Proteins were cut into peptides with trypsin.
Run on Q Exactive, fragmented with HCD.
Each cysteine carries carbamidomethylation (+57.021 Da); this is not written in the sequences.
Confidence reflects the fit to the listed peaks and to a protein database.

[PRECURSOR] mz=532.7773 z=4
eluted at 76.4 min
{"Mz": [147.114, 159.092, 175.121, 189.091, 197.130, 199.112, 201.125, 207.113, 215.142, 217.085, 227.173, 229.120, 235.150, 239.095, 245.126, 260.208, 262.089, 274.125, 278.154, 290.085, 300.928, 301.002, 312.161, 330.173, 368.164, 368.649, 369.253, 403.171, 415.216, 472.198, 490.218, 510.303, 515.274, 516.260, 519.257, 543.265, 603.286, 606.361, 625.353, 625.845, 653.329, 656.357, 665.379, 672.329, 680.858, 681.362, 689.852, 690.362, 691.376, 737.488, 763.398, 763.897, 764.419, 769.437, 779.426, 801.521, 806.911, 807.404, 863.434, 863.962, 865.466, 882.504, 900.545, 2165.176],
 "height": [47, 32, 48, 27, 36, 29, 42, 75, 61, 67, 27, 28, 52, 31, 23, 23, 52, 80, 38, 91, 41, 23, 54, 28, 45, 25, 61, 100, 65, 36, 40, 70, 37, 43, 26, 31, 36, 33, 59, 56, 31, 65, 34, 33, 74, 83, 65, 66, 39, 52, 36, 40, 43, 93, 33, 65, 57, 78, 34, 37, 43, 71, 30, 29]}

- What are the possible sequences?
  ICELSFETEHILLQHMK (confidence 0.99)

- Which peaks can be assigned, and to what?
  - 403.17: b3
- 769.44: y6
- 681.36: y11-18^2 isotope
- 274.13: b2
- 680.86: y11-18^2
- 510.30: y8^2
- 415.22: y3
- 689.85: y11^2
- 656.36: y5
- 806.91: y13^2
- 147.11: y1
- 763.90: y12^2 isotope
- 278.15: y2
- 763.40: y12^2
- 603.29: b5
- 672.33: y16^3
- 543.27: y4

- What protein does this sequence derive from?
  Zinc finger protein 280C (ZNF280C, Q8ND82), residues 387 to 403.

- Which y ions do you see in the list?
  y1, y2, y3, y4, y5, y6, y8, y11, y12, y13 and y16.

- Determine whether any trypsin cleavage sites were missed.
  No missed sites.

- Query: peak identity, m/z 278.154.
  That's y2 at m/z 278.154, in other words the last 2 residues (MK), charge 1+.